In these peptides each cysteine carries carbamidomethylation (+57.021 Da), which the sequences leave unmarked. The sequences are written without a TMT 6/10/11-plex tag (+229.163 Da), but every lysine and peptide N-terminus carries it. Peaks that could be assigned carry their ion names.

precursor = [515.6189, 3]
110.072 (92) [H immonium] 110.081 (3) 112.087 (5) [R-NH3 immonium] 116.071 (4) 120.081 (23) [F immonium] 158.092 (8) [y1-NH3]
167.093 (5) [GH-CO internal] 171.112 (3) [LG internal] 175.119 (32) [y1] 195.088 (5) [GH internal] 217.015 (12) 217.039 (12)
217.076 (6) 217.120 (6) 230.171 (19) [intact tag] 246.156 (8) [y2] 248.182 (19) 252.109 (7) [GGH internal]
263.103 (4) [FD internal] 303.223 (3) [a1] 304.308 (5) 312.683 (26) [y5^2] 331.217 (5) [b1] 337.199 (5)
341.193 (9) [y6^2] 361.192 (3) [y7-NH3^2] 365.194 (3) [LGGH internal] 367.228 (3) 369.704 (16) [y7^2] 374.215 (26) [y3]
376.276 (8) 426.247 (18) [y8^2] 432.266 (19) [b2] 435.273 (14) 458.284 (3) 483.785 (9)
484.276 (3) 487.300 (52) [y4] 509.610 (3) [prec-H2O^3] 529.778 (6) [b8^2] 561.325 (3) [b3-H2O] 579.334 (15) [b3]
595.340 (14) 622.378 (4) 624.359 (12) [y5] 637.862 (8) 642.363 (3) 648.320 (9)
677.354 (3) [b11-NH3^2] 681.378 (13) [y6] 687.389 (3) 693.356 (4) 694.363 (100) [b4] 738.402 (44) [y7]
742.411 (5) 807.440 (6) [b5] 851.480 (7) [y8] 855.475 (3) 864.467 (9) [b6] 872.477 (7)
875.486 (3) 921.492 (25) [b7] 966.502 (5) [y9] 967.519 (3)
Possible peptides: {"TTFDLGGHLQAR": "confident, 99%"}
PTMs: only the fixed ones
Molecular formula: C65[13C]4H110N19[15N]O20
Cleavages seen: 11 of 11
Taxon: Rattus norvegicus
Observed mass: 1543.835 Da
Cleavage: one end was not made by the enzyme

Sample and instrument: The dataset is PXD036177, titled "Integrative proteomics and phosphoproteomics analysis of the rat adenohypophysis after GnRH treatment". Biological source: Rattus norvegicus. The sample: material: adenohypophysis; multiplexed conditions: negative control and GnRH (gonadorelin) treated. Peptides were produced with trypsin as the protease. Spectra from Q Exactive HF, fragmentation method HCD.